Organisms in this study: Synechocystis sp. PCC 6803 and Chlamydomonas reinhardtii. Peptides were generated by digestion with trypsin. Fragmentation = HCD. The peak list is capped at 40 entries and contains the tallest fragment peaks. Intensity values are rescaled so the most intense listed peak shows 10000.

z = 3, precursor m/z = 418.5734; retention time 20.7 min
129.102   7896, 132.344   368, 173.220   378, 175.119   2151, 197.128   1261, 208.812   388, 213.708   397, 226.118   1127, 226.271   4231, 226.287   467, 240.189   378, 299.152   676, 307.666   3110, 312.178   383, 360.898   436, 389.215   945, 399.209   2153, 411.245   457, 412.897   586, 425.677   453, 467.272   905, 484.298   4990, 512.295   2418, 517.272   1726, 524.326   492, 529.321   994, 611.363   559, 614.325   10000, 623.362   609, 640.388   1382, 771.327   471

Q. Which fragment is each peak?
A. 175.119 (y1) | 389.215 (y3) | 517.272 (y4) | 614.325 (y5) | 307.666 (y5 2+) | 399.209 (b3) | 512.295 (b4) | 640.388 (b5) | 299.152 (y5-NH3 2+) | 623.362 (b5-NH3) | 484.298 (a4) | 412.897 (parent-NH3 3+) | 226.118 (internal PQ)

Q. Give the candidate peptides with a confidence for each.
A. RQNIKPQVDR (0.99)

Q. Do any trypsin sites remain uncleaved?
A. 1 (after R1).

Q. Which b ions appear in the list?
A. b3, b4 and b5.

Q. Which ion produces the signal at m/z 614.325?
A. Ion y5 is the peak at m/z 614.325: the last 5 residues (PQVDR), charge 1+.

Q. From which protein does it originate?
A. Adenosylhomocysteinase (CHLRE_03g204250v5, A8IXE0, Chlamydomonas reinhardtii), residues 367 to 376.